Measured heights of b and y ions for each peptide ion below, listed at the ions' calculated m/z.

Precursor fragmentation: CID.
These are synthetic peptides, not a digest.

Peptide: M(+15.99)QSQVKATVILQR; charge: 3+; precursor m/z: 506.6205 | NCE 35
pic 152.092 intensité 1 y2++
pic 175.119 intensité 4 y1
pic 208.634 intensité 2 y3++
pic 265.176 intensité 9 y4++
pic 276.101 intensité 10 b2
pic 303.178 intensité 17 y2
pic 314.711 intensité 5 y5++
pic 359.681 intensité 3 b6++
pic 363.133 intensité 4 b3
pic 365.235 intensité 3 y6++
pic 395.200 intensité 12 b7++
pic 416.262 intensité 47 y3
pic 445.724 intensité 13 b8++
pic 464.801 intensité 20 y8++
pic 491.192 intensité 12 b4
pic 495.258 intensité 100 b9++
pic 514.335 intensité 5 y9++
pic 529.346 intensité 70 y4
pic 551.800 intensité 9 b10++
pic 578.364 intensité 9 y10++
pic 590.260 intensité 23 b5
pic 608.342 intensité 6 b11++
pic 621.880 intensité 47 y11++
pic 628.414 intensité 33 y5
pic 672.371 intensité 3 b12++
pic 685.909 intensité 14 y12++
pic 718.355 intensité 3 b6
pic 729.462 intensité 17 y6
pic 789.392 intensité 3 b7
pic 800.499 intensité 11 y7
pic 890.440 intensité 5 b8
pic 928.594 intensité 1 y8
pic 989.508 intensité 4 b9
pic 1027.662 intensité 1 y9
pic 1102.593 intensité 1 b10
pic 1215.677 intensité 1 b11

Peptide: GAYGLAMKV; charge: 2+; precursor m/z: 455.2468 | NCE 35
pic 129.066 intensité 2 b2
pic 246.181 intensité 20 y2
pic 281.175 intensité 1 y5++
pic 292.129 intensité 7 b3
pic 349.151 intensité 8 b4
pic 377.222 intensité 14 y3
pic 391.217 intensité 37 y7++
pic 396.707 intensité 100 b8++
pic 448.259 intensité 19 y4
pic 462.235 intensité 24 b5
pic 533.272 intensité 11 b6
pic 561.343 intensité 6 y5
pic 618.364 intensité 15 y6
pic 664.312 intensité 45 b7
pic 781.428 intensité 10 y7
pic 792.407 intensité 53 b8

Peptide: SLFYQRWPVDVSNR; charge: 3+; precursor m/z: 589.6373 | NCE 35
pic 175.119 intensité 1 y1
pic 201.123 intensité 7 b2
pic 238.135 intensité 1 y4++
pic 289.162 intensité 1 y2
pic 345.182 intensité 1 y6++
pic 348.192 intensité 7 b3
pic 376.194 intensité 5 y3
pic 393.709 intensité 8 y7++
pic 398.211 intensité 1 b6++
pic 475.262 intensité 13 y4
pic 486.749 intensité 3 y8++
pic 491.251 intensité 18 b7++
pic 511.255 intensité 4 b4
pic 539.777 intensité 6 b8++
pic 564.799 intensité 11 y9++
pic 628.828 intensité 21 y10++
pic 639.314 intensité 2 b5
pic 646.825 intensité 5 b10++
pic 689.358 intensité 5 y6
pic 696.359 intensité 3 b11++
pic 710.360 intensité 46 y11++
pic 739.875 intensité 1 b12++
pic 783.894 intensité 100 y12++
pic 786.410 intensité 25 y7
pic 795.415 intensité 4 b6
pic 840.436 intensité 1 y13++
pic 972.490 intensité 1 y8
pic 981.494 intensité 6 b7
pic 1177.615 intensité 1 b9

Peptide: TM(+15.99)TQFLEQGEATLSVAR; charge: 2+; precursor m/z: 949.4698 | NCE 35
pic 345.224 intensité 9 y3
pic 350.138 intensité 4 b3
pic 432.257 intensité 54 y4
pic 452.248 intensité 1 y9++
pic 478.197 intensité 9 b4
pic 516.278 intensité 1 y10++
pic 545.341 intensité 29 y5
pic 625.265 intensité 16 b5
pic 637.341 intensité 2 y12++
pic 646.388 intensité 49 y6
pic 710.875 intensité 3 y13++
pic 717.425 intensité 49 y7
pic 738.349 intensité 21 b6
pic 774.904 intensité 4 y14++
pic 825.428 intensité 20 y15++
pic 846.468 intensité 19 y8
pic 867.392 intensité 25 b7
pic 898.946 intensité 2 y16++
pic 903.489 intensité 100 y9
pic 995.450 intensité 28 b8
pic 1031.548 intensité 78 y10
pic 1052.472 intensité 7 b9
pic 1160.591 intensité 92 y11
pic 1181.514 intensité 21 b10
pic 1252.551 intensité 21 b11
pic 1273.675 intensité 61 y12
pic 1353.599 intensité 13 b12
pic 1420.743 intensité 44 y13
pic 1466.683 intensité 27 b13
pic 1548.802 intensité 8 y14
pic 1553.715 intensité 9 b14
pic 1649.849 intensité 20 y15
pic 1652.784 intensité 6 b15
pic 1723.821 intensité 9 b16